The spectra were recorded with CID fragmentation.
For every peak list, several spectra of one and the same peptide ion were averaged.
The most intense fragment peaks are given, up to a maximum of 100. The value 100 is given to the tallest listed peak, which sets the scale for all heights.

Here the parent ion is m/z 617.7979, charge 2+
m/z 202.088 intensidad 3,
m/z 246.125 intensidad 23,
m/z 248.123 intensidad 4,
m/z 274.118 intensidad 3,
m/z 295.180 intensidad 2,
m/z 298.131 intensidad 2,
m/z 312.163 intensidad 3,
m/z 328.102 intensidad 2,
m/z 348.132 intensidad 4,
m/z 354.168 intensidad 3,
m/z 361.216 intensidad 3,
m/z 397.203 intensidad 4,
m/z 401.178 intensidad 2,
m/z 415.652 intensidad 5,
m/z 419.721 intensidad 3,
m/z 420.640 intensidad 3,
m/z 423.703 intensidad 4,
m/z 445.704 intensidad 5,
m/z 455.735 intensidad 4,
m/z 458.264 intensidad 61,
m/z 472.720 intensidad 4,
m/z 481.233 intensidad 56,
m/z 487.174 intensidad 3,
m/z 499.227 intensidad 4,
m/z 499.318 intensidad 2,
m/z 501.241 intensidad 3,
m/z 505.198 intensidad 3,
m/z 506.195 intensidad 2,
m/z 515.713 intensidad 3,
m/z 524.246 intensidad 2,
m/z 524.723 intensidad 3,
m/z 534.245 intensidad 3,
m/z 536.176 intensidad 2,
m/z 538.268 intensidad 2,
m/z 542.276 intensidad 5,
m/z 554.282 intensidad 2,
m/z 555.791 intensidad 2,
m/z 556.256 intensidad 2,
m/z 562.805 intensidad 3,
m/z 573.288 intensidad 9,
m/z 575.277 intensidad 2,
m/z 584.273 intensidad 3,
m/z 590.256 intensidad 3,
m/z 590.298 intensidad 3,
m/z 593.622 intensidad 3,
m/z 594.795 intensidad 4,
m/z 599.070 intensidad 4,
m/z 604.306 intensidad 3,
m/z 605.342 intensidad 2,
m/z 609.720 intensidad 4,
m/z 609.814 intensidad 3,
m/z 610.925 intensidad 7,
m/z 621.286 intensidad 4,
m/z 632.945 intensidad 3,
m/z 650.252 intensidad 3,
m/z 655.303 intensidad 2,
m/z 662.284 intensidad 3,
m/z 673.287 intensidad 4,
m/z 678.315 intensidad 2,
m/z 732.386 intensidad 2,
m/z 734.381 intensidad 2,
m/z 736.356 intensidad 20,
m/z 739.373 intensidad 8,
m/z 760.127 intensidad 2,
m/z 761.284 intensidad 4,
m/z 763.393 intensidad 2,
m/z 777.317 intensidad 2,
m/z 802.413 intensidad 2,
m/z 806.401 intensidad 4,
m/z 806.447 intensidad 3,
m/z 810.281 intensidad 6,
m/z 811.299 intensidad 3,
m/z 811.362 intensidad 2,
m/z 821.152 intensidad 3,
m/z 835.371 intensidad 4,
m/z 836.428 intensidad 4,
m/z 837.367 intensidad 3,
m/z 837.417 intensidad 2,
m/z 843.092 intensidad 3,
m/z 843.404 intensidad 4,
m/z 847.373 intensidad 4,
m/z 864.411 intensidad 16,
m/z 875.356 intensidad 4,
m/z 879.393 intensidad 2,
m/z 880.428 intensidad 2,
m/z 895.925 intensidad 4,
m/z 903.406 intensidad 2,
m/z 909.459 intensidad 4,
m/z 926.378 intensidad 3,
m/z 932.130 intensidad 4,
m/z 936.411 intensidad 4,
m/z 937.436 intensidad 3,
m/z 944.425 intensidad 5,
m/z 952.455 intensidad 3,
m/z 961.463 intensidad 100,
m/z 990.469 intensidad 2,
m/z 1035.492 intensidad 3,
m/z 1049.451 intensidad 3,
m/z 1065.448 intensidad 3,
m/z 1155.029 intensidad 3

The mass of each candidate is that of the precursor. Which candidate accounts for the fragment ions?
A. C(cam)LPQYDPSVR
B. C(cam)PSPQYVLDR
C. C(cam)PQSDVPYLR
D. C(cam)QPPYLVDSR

Option: A; peptide: C(cam)LPQYDPSVR. b and y ions with a match: 11 for A, 1 for B, 0 for C and 1 for D.

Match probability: 0.99
Ion assignments: 961.463 (y8), 458.264 (y4), 481.233 (y8 2+), 246.125 (a2), 736.356 (y6), 864.411 (y7), 573.288 (y5), 944.425 (y8-NH3), 423.703 (y7-H2O 2+), 847.373 (y7-NH3), 499.227 (b4), 472.720 (y8-NH3 2+), 361.216 (y3), 662.284 (b5), 274.118 (b2), 777.317 (b6), 556.256 (y5-NH3)